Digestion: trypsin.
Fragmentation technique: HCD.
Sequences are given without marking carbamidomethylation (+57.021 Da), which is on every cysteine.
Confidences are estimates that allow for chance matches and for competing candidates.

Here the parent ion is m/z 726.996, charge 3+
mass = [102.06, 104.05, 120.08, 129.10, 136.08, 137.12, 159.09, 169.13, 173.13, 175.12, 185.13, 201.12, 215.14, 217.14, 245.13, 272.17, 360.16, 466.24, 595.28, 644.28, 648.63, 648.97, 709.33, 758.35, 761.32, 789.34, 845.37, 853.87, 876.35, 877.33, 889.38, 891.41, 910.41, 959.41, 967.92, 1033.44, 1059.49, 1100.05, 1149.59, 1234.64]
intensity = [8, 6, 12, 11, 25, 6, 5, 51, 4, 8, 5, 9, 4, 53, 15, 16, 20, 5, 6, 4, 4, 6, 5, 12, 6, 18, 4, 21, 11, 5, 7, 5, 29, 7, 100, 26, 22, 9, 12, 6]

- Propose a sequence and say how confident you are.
  LMDLECSRDGLMYEQYR - 0.99

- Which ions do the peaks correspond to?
  y1+	175.12
y3+	466.24
y4+	595.28
y5+	758.35
y6+	889.38
y8+	1059.49
y11++	709.33
y12++	789.34
y13++	853.87
y14++	910.41
y15++	967.92
y16++	1033.44
b2+	245.13
b3+	360.16
y15-NH3++	959.41
a2+	217.14
imm E	102.06
imm M	104.05
imm Y	136.08

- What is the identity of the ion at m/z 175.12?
  m/z 175.12 corresponds to y1+, i.e. the last residue (R), charge 1+.

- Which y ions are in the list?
  y1, y3, y4, y5, y6, y8, y11, y12, y13, y14, y15 and y16.